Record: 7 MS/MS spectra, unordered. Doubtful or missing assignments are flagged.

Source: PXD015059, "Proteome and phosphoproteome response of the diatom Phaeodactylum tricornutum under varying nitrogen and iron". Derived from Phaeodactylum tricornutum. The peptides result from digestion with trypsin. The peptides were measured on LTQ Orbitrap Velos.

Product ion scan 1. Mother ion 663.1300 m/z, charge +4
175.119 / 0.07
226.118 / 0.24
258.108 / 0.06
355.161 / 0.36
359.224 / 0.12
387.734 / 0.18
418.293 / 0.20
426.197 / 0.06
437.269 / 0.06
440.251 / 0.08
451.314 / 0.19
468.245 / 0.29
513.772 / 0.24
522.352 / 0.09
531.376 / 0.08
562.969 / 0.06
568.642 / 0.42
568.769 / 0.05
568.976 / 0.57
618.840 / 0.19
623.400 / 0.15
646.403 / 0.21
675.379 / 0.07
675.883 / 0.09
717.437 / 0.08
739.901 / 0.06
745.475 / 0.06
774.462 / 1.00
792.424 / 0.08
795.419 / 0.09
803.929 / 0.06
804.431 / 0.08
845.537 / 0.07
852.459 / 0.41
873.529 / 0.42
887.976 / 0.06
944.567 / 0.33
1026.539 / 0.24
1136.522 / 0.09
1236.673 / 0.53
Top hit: [iTRAQ8plex]-LLDAGVAPQEIPLPHEFLIN[Deamidated]R with an M+2 precursor (confidence 90%)
Matched intensity: 86%; Measured neutral mass: 2648.491 Da (M+2 peak)
Explained peaks: 175.12 [y_1], 226.12 [internal PQ], 258.11 [internal QE], 355.16 [internal PQE], 418.29 [b_1], 426.20 [internal APQE], 468.25 [internal PQEI], 513.77 [y_8++], 531.38 [b_2], 568.64 [y_14+++], 568.98 [y_14+++ isotope], 618.84 [y_10++], 646.40 [b_3], 675.38 [y_11++], 675.88 [y_11++ isotope], 717.44 [b_4], 739.90 [y_12++], 774.46 [b_5], 792.42 [y_6], 795.42 [y_13-NH3++], 803.93 [y_13++], 804.43 [y_13++ isotope], 845.54 [a_6], 852.46 [y_14++], 873.53 [b_6], 887.98 [y_15++], 944.57 [b_7], 1026.54 [y_8], 1236.67 [y_10]

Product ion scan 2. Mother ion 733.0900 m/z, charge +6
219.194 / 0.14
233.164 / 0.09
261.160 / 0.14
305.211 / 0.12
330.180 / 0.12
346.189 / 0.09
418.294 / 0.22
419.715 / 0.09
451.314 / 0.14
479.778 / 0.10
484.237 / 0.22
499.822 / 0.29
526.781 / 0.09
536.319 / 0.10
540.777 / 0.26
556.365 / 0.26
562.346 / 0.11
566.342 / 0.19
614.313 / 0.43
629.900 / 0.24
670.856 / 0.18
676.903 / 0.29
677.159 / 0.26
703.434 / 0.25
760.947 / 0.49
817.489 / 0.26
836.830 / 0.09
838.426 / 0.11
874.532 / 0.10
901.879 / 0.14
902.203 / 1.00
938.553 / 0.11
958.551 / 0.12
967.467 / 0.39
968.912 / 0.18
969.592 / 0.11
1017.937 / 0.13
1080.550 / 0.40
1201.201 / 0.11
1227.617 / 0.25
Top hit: [iTRAQ8plex]-IGSM[Oxidation]EEIFLFSLPVK[iTRAQ8plex]EAEIIDFFLK[iTRAQ8plex]DK[iTRAQ8plex] with an M+2 precursor (confidence 99%)
Matched intensity: 66%; Measured neutral mass: 4392.496 Da (M+2 peak)
Explained peaks: 233.16 [internal IF-CO], 261.16 [internal IF], 305.21 [intact tag], 418.29 [b_1], 451.31 [y_1], 499.82 [y_3++], 556.37 [y_4++], 562.35 [b_3], 566.34 [y_2], 629.90 [y_5++], 703.43 [y_6++], 760.95 [y_7++], 817.49 [y_8++], 836.83 [y_13+++], 838.43 [b_5], 902.20 [y_15+++], 938.55 [y_10++], 958.55 [internal PVK[iTRAQ8plex]EAE], 967.47 [b_6], 968.91 [y_17+++], 1017.94 [y_18+++], 1080.55 [b_7], 1227.62 [b_8]

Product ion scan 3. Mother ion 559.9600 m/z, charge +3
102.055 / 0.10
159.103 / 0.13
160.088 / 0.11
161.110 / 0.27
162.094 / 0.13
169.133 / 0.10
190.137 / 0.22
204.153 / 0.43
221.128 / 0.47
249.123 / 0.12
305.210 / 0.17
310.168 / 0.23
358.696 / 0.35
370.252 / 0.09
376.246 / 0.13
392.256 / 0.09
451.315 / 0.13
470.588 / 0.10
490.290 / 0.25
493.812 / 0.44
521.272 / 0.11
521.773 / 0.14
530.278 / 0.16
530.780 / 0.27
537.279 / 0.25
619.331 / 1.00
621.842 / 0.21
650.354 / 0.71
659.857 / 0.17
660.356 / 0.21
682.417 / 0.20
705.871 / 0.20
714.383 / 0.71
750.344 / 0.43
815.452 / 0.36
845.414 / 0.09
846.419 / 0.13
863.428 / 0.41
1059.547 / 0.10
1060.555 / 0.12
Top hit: [iTRAQ8plex]-ANEPVLSM[Oxidation]RP[Oxidation]ID (confidence 70%)
Measured neutral mass: 1676.858 Da
Explained peaks: 102.06 [imm E], 305.21 [intact tag], 376.25 [b_1], 490.29 [b_2], 521.27 [y_9-H2O++], 530.28 [y_9++], 619.33 [b_3], 659.86 [b_9++], 660.36 [b_9++ isotope], 750.34 [y_6], 815.45 [b_5], 845.41 [y_7-H2O], 863.43 [y_7], 1059.55 [y_9], 1060.56 [y_9 isotope]

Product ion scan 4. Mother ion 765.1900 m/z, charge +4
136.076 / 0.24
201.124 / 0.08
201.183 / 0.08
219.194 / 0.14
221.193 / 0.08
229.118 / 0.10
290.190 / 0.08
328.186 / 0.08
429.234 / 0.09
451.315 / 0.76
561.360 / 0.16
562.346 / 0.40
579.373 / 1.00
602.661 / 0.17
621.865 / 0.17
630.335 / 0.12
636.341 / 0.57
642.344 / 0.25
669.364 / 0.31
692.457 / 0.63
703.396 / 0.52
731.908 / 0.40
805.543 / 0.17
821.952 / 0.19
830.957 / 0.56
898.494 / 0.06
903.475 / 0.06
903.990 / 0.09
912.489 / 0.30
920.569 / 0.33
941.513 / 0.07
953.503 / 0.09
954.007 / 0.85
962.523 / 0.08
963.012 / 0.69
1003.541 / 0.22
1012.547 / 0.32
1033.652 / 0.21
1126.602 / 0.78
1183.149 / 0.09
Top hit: [iTRAQ8plex]-K[iTRAQ8plex]YDNLYGPTYTVLDLLQK[iTRAQ8plex] with an M+1 precursor (confidence 99%)
Matched intensity: 82%; Measured neutral mass: 3056.731 Da (M+1 peak)
Explained peaks: 136.08 [imm Y], 201.12 [internal TV], 229.12 [internal LD], 290.19 [y_2++], 328.19 [internal VLD], 429.23 [internal TVLD], 451.32 [y_1], 561.36 [y_2-H2O], 562.35 [y_2-NH3], 579.37 [y_2], 621.87 [b_5++], 692.46 [y_3], 703.40 [b_6++], 731.91 [b_7++], 805.54 [y_4], 821.95 [b_9-H2O++], 830.96 [b_9++], 903.48 [b_10-H2O++], 912.49 [b_10++], 920.57 [y_5], 954.01 [b_11-H2O++], 963.01 [b_11++], 1003.54 [b_12-H2O++], 1012.55 [b_12++], 1033.65 [y_6], 1126.60 [b_14++], 1183.15 [b_15++]

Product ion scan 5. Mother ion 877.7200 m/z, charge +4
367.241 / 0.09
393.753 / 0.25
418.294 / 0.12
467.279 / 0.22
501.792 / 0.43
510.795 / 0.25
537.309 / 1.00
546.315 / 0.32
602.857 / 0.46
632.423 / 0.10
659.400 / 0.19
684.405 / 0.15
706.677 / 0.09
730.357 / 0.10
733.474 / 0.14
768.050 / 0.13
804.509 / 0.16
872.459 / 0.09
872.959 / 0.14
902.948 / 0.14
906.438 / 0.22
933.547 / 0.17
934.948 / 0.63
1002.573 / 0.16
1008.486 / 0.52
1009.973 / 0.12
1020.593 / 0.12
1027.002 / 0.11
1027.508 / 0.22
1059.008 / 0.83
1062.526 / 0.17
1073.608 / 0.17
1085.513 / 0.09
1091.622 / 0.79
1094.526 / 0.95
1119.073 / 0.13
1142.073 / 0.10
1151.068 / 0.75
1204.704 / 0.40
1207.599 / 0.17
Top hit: [iTRAQ8plex]-LTLTAESAILATFGGETHRIDGM[Oxidation]DEPLGLR with an M+3 precursor (confidence 85%)
Matched intensity: 67%; Measured neutral mass: 3506.851 Da (M+3 peak)
Explained peaks: 418.29 [b_1], 632.42 [b_3], 684.41 [y_6], 733.47 [b_4], 804.51 [b_5], 872.46 [precursor-H2O++++], 902.95 [y_17-CH4SO++], 906.44 [y_16++], 933.55 [b_6], 934.95 [y_17++], 1002.57 [b_7-H2O], 1008.49 [y_18++], 1020.59 [b_7], 1027.00 [y_19-CH4SO++], 1027.51 [y_19-CH4SO++ isotope], 1059.01 [y_19++], 1062.53 [y_20-CH4SO++], 1073.61 [b_8-H2O], 1085.51 [y_20-H2O++], 1091.62 [b_8], 1094.53 [y_20++], 1119.07 [y_21-CH4SO++], 1142.07 [y_21-H2O++], 1151.07 [y_21++], 1204.70 [b_9], 1207.60 [y_22++]

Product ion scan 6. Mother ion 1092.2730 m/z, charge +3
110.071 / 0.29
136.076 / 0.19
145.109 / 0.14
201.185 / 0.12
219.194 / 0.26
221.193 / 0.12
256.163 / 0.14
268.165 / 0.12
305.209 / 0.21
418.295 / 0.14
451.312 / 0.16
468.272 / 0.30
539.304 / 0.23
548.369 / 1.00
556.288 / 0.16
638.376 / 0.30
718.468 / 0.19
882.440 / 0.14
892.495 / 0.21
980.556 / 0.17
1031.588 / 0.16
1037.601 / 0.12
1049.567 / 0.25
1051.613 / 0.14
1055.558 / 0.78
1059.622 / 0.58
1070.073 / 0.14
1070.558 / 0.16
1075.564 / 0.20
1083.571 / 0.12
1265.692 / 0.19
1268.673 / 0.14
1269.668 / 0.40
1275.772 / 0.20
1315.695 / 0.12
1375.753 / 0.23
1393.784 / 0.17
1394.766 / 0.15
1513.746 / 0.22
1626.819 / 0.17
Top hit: [iTRAQ8plex]-SLSATGAYPIGALEQFSPTIM[Oxidation]VAVPK[iTRAQ8plex] with an M+2 precursor (confidence 80%)
Measured neutral mass: 3273.797 Da (M+2 peak)
Explained peaks: 136.08 [imm Y], 268.17 [internal PIG], 305.21 [intact tag], 451.31 [y_1], 548.37 [y_2], 638.38 [y_9++], 718.47 [y_4], 892.50 [b_7], 1055.56 [b_8], 1265.69 [b_10], 1275.77 [y_9], 1375.75 [b_12-H2O]

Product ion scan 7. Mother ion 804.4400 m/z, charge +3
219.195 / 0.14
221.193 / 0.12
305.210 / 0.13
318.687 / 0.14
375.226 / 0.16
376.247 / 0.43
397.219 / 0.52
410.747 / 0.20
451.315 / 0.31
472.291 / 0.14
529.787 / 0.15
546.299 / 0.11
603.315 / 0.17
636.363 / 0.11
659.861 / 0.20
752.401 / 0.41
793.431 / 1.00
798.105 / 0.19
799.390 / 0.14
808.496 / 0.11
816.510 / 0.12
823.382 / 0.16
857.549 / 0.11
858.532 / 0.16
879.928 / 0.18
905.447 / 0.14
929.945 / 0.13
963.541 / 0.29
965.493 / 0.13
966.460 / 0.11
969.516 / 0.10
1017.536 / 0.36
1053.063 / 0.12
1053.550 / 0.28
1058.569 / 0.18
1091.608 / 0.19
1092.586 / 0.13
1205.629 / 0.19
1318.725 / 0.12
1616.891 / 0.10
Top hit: [iTRAQ8plex]-APELVEDFIQGLPHSPTVR with an M+2 precursor (confidence 90%)
Matched intensity: 50%; Measured neutral mass: 2410.298 Da (M+2 peak)
Explained peaks: 305.21 [intact tag], 376.25 [b_1], 397.22 [y_7++], 472.29 [y_4], 546.30 [y_10++], 793.43 [y_7], 798.11 [precursor-NH3+++], 963.54 [y_9], 969.52 [b_15++], 1017.54 [y_18++], 1058.57 [b_7], 1091.61 [y_10], 1205.63 [b_8], 1318.73 [b_9], 1616.89 [b_12]